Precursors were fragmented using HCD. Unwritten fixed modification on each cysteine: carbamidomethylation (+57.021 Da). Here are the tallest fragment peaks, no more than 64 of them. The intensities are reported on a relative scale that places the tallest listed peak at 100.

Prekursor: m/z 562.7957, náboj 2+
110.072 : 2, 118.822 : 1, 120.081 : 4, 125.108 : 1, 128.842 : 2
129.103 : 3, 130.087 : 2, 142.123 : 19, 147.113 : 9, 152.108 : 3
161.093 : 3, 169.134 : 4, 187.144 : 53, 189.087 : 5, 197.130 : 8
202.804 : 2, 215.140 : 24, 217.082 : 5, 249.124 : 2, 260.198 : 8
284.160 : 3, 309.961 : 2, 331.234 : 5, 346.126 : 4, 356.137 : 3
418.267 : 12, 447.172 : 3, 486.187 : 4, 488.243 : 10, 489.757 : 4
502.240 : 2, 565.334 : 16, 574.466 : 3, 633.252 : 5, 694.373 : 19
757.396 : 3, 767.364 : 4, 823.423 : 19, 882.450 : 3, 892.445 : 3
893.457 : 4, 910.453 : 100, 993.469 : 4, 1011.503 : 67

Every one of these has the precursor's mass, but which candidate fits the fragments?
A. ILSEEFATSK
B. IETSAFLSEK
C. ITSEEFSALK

Final answer: C, ITSEEFSALK.

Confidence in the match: very strong, 99%
Ions assigned: 120.081 [F immonium], 129.103 [y1-H2O], 130.087 [y1-NH3], 147.113 [y1], 161.093 [TS-CO internal], 187.144 [a2], 189.087 [TS internal], 197.130 [b2-H2O], 215.140 [b2], 217.082 [SE internal], 260.198 [y2], 284.160 [b3-H2O], 331.234 [y3], 346.126 [SEE internal], 418.267 [y4], 447.172 [TSEE internal], 565.334 [y5], 694.373 [y6], 823.423 [y7], 892.445 [y8-H2O], 910.453 [y8], 1011.503 [y9]